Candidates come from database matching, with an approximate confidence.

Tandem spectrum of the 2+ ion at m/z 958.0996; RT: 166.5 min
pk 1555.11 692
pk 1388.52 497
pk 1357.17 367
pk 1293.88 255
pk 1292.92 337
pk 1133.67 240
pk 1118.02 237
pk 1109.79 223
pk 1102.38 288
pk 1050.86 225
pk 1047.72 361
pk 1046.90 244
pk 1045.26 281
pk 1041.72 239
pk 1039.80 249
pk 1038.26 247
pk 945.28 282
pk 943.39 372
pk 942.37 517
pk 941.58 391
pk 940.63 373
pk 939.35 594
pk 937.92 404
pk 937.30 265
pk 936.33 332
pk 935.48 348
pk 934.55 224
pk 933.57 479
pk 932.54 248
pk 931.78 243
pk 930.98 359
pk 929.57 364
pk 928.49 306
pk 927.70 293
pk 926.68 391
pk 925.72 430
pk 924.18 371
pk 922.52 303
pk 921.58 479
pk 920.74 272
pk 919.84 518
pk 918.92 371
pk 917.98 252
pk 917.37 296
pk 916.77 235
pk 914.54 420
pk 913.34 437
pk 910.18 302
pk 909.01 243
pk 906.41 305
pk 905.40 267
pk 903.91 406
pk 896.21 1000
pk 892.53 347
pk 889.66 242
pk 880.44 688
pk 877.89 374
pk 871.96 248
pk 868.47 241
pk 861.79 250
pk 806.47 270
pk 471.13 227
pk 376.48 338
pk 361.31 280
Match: (tmt)-MPTPVIK(ac)AFGILK(tmt)
Reliability: highly likely
Other candidates: nothing close
Modified residues: a TMT 6/10/11-plex tag on the N-terminus, acetylation on K7 and a TMT 6/10/11-plex tag on K13
Elemental formula: C86[13C]8H157N17[15N]2O20S
Theoretical neutral mass: 1914.1782 Da
Mass error: +3.4 ppm
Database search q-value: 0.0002
Protein match: Fumarate hydratase, mitochondrial (FH, P07954)
Residues: 88-100
Residues whose order the peaks leave open: P2-T3, P4-I6, F9-L12
Annotation: 361.31 is b1, 376.48 is y1, 806.47 is y5, 868.47 is b6, 877.89 is y6, 1047.72 is y7, 1109.79 is b8, 1357.17 is y10, 1555.11 is y12

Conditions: Organism of origin: Homo sapiens. Cell lysates digested, acetyl-lysine peptides enriched with an antibody, TMT-10plex labelled with a pooled bridge channel, analysed by LC-MS/MS on an Orbitrap Fusion. Conditions of this sample: material: cells; health: high grade serous ovarian cancer; extract: acetyl-lysine peptide enrichment (acetylome); multiplexed conditions: cell line pairs (platinum-sensitive and resistant), carboplatin 8 h, 24 h or vehicle, plus bridge channel. Digestion was done with trypsin. MS/MS on Orbitrap Fusion, fragmentation by CID. The fragment scans are low resolution (about ±0.5 m/z).